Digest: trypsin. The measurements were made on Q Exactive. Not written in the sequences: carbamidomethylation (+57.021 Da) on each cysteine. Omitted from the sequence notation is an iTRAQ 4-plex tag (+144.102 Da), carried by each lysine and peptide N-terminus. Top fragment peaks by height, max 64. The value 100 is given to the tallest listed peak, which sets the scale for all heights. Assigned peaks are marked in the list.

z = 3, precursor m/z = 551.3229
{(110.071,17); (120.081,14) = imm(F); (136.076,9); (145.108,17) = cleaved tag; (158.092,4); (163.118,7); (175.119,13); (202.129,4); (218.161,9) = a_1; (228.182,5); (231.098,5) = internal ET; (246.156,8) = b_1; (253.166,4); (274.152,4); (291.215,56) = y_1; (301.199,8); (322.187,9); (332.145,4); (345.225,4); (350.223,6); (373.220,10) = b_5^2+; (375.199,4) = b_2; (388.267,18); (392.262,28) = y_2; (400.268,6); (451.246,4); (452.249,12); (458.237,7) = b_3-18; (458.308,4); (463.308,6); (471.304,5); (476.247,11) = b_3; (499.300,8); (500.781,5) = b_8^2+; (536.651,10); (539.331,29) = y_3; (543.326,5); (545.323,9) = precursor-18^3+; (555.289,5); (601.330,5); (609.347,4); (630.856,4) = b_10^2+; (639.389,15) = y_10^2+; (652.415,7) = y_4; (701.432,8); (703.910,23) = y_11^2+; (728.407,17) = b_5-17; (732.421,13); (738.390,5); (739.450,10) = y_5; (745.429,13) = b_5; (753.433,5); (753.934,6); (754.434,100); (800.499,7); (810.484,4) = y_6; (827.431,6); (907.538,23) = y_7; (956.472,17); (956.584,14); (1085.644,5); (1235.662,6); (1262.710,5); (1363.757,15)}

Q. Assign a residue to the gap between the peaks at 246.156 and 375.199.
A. That is a gap of 129.043, so it matches glutamate (E) (residue mass 129.043).

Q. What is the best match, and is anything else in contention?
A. TETIRPASIFTK
Assignment confidence: very strong, 99%

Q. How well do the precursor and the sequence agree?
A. Error -4.8 ppm vs. calculated m/z 551.3256.

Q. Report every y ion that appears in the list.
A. y1, y2, y3, y4, y5, y6, y7, y10 and y11.

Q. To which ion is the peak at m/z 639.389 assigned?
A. It is y_10^2+ at m/z 639.389: the last 10 residues (TIRPASIFTK), charge 2+.